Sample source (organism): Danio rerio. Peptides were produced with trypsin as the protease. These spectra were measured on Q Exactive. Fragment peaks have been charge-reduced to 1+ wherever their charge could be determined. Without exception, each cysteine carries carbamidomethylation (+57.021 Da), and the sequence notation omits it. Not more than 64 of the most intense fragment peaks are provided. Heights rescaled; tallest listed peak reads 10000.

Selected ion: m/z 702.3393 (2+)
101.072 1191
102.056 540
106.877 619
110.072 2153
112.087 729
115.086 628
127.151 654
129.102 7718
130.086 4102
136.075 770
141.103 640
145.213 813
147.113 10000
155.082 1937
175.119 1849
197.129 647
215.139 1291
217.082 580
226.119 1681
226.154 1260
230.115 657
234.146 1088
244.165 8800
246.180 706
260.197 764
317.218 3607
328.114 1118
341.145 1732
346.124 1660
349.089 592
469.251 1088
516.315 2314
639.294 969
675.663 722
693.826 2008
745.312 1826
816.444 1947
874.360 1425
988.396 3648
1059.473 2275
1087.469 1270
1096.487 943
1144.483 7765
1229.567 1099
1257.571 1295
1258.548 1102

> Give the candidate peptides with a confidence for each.
REENTDENVGIK
Confidence: high

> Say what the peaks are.
immonium E = 102.06, immonium R-NH3 = 112.09, y1-H2O = 129.10, y1-NH3 = 130.09, y1 = 147.11, TD internal = 217.08, y2 = 260.20, y3 = 317.22, TDE-H2O internal = 328.11, TDE internal = 346.12, p-NH3^2 = 693.83, b6 = 745.31, b7 = 874.36, b8 = 988.40, a9 = 1059.47, b9 = 1087.47, b10 = 1144.48, y11-H2O = 1229.57, b11 = 1257.57

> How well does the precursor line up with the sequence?
theoretical_mz=702.3417; error=-3.4 ppm.

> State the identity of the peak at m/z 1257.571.
That's b11 at m/z 1257.571, in other words the first 11 residues (REENTDENVGI), charge 1+.